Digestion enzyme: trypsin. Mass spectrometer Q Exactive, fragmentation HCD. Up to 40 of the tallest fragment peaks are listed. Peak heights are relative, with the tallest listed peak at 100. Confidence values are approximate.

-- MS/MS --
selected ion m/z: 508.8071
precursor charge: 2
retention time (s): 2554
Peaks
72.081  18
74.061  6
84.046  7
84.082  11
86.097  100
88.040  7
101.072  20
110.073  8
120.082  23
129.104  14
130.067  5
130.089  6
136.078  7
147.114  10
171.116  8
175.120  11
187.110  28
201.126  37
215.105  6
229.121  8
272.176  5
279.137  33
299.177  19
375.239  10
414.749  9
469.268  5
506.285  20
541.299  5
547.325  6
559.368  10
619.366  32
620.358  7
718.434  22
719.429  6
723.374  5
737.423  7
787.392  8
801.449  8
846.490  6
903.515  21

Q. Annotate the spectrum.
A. 86.097 is imm(L/I), 201.126 is int. SI, 619.366 is y5, 718.434 is y6, 903.515 is y8, 101.072 is imm(Q), 506.285 is y4, 299.177 is b3, 72.081 is imm(V), 175.120 is y1, 375.239 is y3, 414.749 is y7-H2O++, 171.116 is b2, 84.046 is imm(Q-NH3), 846.490 is y7

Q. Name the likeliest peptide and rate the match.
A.
* IGQVIMSIR, 99%

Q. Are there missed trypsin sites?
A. Zero.

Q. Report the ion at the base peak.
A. That peak, m/z 86.097, is imm(L/I): the immonium ion of leucine or isoleucine.